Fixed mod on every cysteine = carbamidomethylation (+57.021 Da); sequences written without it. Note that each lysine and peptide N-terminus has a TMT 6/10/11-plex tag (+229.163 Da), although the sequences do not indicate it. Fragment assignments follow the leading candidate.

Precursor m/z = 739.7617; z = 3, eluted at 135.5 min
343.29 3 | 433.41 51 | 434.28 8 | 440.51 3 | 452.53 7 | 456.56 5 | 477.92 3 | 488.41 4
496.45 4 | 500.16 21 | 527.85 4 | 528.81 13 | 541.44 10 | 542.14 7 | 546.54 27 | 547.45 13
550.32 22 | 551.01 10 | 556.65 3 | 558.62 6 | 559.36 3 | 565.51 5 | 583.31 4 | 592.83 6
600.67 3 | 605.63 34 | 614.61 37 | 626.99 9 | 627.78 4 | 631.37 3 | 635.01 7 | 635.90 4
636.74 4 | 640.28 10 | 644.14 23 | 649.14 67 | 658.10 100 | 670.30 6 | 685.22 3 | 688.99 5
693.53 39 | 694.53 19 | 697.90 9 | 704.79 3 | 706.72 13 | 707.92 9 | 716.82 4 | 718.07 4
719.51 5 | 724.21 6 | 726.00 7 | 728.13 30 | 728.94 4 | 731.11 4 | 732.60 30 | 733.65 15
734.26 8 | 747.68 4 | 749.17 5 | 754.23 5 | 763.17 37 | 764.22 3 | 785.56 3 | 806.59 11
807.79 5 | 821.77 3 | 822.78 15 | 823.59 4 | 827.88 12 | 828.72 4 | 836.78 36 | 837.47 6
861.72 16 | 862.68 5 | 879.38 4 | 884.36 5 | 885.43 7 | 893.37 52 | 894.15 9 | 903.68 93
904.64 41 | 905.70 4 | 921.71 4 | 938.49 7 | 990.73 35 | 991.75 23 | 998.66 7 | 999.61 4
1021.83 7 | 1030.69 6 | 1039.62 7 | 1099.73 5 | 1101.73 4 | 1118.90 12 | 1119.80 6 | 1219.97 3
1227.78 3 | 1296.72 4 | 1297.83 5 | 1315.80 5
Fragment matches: 433.41: y2, 546.54: y3, 693.53: y4, 806.59: y5, 903.68: y6, 990.73: y7, 1118.90: y8, 1219.97: y9, 343.29: b1, 456.56: b2, 732.60: b4, 861.72: b5, 998.66: b6, 500.16: b6 2+, 1099.73: b7, 550.32: b7 2+, 1227.78: b8, 614.61: b8 2+, 658.10: b9 2+, 706.72: b10 2+, 763.17: b11 2+, 836.78: b12 2+, 893.37: b13 2+, 921.71: b14 2+, 541.44: b7-H2O 2+, 605.63: b8-H2O 2+, 649.14: b9-H2O 2+, 434.28: y2 isotope, 547.45: y3 isotope, 694.53: y4 isotope, 733.65: b4 isotope, 862.68: b5 isotope, 904.64: y6 isotope, 991.75: y7 isotope, 999.61: b6 isotope, 1119.80: y8 isotope
Shortlist: {"IIFEEHTQSPIFLGK": "secure, 99%"}
PTMs: only the fixed ones
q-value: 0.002
Protein's organism: Mus musculus
Termini: one end was not made by the enzyme

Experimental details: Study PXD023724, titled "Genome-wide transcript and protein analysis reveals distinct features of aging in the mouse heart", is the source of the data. Biological source: Mus musculus. Conditions of this sample: strain: Diversity Outbred; material: heart; mixed in run: 10 mice of ages 6, 12 and 18 months, both sexes. Proteins were subjected to digestion with trypsin. Instrument: Orbitrap Fusion, CID. Fragment m/z values are accurate only to about 0.5.